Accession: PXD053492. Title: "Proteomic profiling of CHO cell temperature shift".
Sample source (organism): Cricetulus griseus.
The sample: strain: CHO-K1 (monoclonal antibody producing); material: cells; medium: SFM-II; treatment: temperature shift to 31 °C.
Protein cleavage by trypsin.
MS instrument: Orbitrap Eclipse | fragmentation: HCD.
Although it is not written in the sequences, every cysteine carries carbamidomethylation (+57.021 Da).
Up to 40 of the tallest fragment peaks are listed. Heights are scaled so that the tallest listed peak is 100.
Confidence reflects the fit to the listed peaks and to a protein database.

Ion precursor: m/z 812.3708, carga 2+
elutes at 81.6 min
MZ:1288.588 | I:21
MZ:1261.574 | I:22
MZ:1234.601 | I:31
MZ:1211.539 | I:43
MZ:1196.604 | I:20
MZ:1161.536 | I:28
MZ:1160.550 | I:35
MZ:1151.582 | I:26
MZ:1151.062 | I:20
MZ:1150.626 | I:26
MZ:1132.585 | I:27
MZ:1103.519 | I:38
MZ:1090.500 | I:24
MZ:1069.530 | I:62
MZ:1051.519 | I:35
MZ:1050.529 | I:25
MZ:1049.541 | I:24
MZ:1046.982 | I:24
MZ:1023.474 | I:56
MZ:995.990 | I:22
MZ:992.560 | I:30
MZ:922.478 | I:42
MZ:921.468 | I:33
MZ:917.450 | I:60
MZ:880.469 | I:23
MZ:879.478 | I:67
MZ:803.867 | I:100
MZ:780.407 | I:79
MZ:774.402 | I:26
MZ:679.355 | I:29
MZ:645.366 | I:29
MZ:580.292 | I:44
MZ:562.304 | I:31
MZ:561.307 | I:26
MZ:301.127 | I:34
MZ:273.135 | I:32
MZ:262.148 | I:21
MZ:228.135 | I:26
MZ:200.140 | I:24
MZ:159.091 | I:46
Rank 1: QGDLCEFEGNLVSR
Probability: 90%
Modifications: only the fixed ones
Backbone bonds with an ion: 4 of 13
Source protein: Mannosyltransferase (Alg12, A0A9J7GRB8)
Position in protein: 27-40
Protein's organism: Cricetulus griseus
Order not fixed by the main ion series: Q1-E6, G9-V12, S13-R14
Peak identities:
MZ:1288.588 | I:21 | id:unknown
MZ:1261.574 | I:22 | id:unknown
MZ:1234.601 | I:31 | id:unknown
MZ:1211.539 | I:43 | id:unknown
MZ:1196.604 | I:20 | id:unknown
MZ:1161.536 | I:28 | id:unknown
MZ:1160.550 | I:35 | id:unknown
MZ:1151.582 | I:26 | id:unknown
MZ:1151.062 | I:20 | id:unknown
MZ:1150.626 | I:26 | id:unknown
MZ:1132.585 | I:27 | id:unknown
MZ:1103.519 | I:38 | id:unknown
MZ:1090.500 | I:24 | id:unknown
MZ:1069.530 | I:62 | id:unknown
MZ:1051.519 | I:35 | id:unknown
MZ:1050.529 | I:25 | id:unknown
MZ:1049.541 | I:24 | id:unknown
MZ:1046.982 | I:24 | id:unknown
MZ:1023.474 | I:56 | id:unknown
MZ:995.990 | I:22 | id:unknown
MZ:992.560 | I:30 | id:unknown
MZ:922.478 | I:42 | id:unknown
MZ:921.468 | I:33 | id:y8
MZ:917.450 | I:60 | id:unknown
MZ:880.469 | I:23 | id:unknown
MZ:879.478 | I:67 | id:unknown
MZ:803.867 | I:100 | id:unknown
MZ:780.407 | I:79 | id:unknown
MZ:774.402 | I:26 | id:y7
MZ:679.355 | I:29 | id:unknown
MZ:645.366 | I:29 | id:y6
MZ:580.292 | I:44 | id:unknown
MZ:562.304 | I:31 | id:unknown
MZ:561.307 | I:26 | id:unknown
MZ:301.127 | I:34 | id:unknown
MZ:273.135 | I:32 | id:unknown
MZ:262.148 | I:21 | id:y2
MZ:228.135 | I:26 | id:unknown
MZ:200.140 | I:24 | id:unknown
MZ:159.091 | I:46 | id:unknown